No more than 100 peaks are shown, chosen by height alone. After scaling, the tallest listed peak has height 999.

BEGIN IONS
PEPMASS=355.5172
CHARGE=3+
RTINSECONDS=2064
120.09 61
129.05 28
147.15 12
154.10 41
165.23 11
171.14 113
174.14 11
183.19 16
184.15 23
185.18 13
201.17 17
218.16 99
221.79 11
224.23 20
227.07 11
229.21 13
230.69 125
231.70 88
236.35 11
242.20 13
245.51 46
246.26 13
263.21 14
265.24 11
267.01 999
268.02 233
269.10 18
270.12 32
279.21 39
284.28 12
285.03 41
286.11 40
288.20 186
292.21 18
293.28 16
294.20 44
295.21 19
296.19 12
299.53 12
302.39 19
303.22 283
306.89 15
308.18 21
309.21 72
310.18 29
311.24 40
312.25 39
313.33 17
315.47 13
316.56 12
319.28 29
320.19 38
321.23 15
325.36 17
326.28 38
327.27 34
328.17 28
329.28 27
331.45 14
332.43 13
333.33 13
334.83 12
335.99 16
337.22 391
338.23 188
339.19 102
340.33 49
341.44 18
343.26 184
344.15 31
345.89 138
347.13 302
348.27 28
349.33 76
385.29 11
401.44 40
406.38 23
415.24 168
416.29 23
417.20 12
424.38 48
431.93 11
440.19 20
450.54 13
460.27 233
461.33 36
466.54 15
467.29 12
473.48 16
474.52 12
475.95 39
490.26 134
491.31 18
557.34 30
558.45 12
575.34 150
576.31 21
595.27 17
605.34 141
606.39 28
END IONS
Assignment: REGFDLEAK 99%
Elemental formula: C46H73N13O16
Theoretical neutral mass: 1063.5298 Da
Precursor mass error: -0.0 ppm
Matched intensity: 35%
Peak assignments: 347.13 [y3]; 303.22 [b5++]; 460.27 [y4]; 288.20 [y5++]; 343.26 [b3]; 415.24 [b7-H2O++]; 575.34 [y5]; 605.34 [b5]; 490.26 [b4]; 230.69 [y4++]; 218.16 [y2]; 120.09 [immonium F]; 461.33 [y4 iso1]; 606.39 [b5 iso1]; 576.31 [y5 iso1]; 491.31 [b4 iso1]

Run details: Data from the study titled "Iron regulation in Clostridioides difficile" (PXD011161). In terms of species, the sample is from Clostridioides difficile 050-P50-2011. Cells lysed by sonication in urea/thiourea/CHAPS buffer, acetone precipitation, SDS-PAGE with lanes cut into 10 slices, in-gel trypsin digestion; nanoLC (self-packed C18, 80 min acetic acid/acetonitrile gradient) on an Orbitrap Elite. Digestion: trypsin. Spectra were recorded on LTQ Orbitrap Elite using CID fragmentation. Low-resolution MS/MS; allow 0.5 m/z on fragment masses.